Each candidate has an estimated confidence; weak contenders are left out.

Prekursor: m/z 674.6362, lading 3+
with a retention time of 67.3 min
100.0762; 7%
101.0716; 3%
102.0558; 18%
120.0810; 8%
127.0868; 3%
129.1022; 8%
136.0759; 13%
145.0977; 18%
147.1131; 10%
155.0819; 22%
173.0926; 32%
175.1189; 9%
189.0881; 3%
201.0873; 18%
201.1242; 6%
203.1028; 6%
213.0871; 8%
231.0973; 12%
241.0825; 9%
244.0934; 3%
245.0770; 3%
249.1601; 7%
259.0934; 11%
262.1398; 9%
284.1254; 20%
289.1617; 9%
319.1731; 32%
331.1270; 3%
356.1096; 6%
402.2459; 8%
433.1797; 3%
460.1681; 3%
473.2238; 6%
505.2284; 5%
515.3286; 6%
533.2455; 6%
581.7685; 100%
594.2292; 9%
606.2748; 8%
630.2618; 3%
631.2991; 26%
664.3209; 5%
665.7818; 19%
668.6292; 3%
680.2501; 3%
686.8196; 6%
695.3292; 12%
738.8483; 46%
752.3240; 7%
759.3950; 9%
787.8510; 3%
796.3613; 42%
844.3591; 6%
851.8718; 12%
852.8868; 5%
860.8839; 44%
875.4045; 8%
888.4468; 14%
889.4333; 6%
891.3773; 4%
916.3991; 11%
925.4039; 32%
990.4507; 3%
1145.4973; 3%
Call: ATEEDSQVPSIRDC[+57.0215]N[+0.9840]GSR
P(correct): 99%
Mods: carbamidomethylation on C14 and deamidation on N15; Precursor mass error: +5.5 ppm; Intensity explained: 72%; Observed mass: 2020.887 Da
Identified fragments: 581.7685 = y10²⁺; 738.8483 = y13²⁺; 860.8839 = y15²⁺; 796.3613 = y14²⁺; 925.4039 = y16²⁺; 319.1731 = y3; 173.0926 = b2; 631.2991 = y11²⁺; 155.0819 = b2-H2O; 284.1254 = b3-H2O; 145.0977 = a2; 102.0558 = imm. E; 695.3292 = y12²⁺; 851.8718 = y15-H2O²⁺; 231.0973 = TE internal; 916.3991 = y16-H2O²⁺; 259.0934 = EE internal; 594.2292 = y5; 175.1189 = y1; 241.0825 = EE-H2O internal; 213.0871 = TE-H2O internal; 203.1028 = TE-CO internal; 686.8196 = y12-NH3²⁺; 201.1242 = SI internal; 533.2455 = y9²⁺; 101.0716 = imm. Q; 433.1797 = y7²⁺; 331.1270 = DSQ internal; 787.8510 = y14-NH3²⁺; 668.6292 = prec-H2O³⁺; 245.0770 = ED internal; 1145.4973 = y10-NH3; 460.1681 = EDSQ internal

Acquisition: Source organism: Homo sapiens. Protease for the digest: trypsin. MS2 fragmentation method: HCD.